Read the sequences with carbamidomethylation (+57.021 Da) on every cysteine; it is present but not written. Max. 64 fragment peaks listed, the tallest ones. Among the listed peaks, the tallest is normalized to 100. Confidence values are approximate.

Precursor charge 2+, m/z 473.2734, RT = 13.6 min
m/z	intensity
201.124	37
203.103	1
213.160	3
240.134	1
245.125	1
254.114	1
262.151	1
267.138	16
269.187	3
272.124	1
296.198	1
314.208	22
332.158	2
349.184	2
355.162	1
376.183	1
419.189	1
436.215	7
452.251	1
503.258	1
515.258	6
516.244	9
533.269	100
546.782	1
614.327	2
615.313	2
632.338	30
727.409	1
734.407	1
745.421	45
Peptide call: SIIVPSSSR
Confidence: 0.99
Runners-up: -
Intensity explained: 96%
Protein: Digestive cysteine proteinase 2-like (LOC113517518, A0A6J1WR81)
Position in protein: 81-89
Species: Galleria mellonella
Neutral mass: 944.532 Da
Order taken from the database: S1-I2, S8-R9
Assignments:
b2 201.124
IV internal 213.160
y2-NH3 245.125
PSS-H2O internal 254.114
y2 262.151
y5++ 267.138
PSS internal 272.124
b3-H2O 296.198
b3 314.208
y3-NH3 332.158
y3 349.184
y4-NH3 419.189
y4 436.215
y5-H2O 515.258
y5-NH3 516.244
y5 533.269
y6-H2O 614.327
y6-NH3 615.313
y6 632.338
y7-H2O 727.409
y7 745.421

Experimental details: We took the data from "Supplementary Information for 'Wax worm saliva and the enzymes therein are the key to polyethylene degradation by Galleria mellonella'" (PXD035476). The sample was obtained from Galleria mellonella. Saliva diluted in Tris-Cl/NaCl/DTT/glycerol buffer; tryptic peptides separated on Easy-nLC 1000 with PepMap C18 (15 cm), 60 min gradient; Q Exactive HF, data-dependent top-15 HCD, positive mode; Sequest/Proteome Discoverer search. Sample conditions: material: saliva; time: larva; medium: beeswax. Proteins were cut into peptides with trypsin. Acquisition was done on Q Exactive HF.